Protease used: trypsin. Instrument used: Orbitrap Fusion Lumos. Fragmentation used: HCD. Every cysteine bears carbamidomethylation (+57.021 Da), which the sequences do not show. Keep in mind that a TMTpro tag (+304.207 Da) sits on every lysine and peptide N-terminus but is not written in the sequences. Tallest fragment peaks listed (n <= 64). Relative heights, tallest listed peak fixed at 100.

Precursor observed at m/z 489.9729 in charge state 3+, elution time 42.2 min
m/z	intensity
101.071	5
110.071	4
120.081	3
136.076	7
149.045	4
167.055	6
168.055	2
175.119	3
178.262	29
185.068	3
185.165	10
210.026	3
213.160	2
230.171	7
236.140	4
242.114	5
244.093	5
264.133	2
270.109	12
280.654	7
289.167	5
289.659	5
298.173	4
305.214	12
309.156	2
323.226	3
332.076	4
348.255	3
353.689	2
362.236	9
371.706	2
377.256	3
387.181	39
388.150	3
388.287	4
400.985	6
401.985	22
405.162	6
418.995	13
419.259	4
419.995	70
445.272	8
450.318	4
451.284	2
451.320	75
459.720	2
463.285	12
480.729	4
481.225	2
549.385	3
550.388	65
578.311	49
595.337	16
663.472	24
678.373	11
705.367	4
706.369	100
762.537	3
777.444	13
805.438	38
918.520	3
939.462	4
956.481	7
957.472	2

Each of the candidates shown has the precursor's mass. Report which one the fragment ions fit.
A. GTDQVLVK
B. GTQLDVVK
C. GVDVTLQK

Selected: A, GTDQVLVK. Matched b and y ions: 10 for A, 5 for B and 2 for C.

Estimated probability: 99%
Interpreted peaks: 451.320 (y1); 550.388 (y2); 663.472 (y3); 762.537 (y4); 362.236 (b1); 463.285 (b2); 578.311 (b3); 706.369 (b4); 805.438 (b5); 918.520 (b6); 445.272 (b2-H2O); 678.373 (a4); 777.444 (a5); 185.165 (int VL-CO); 213.160 (int VL); 244.093 (int DQ); 101.071 (imm Q); 305.214 (intact tag)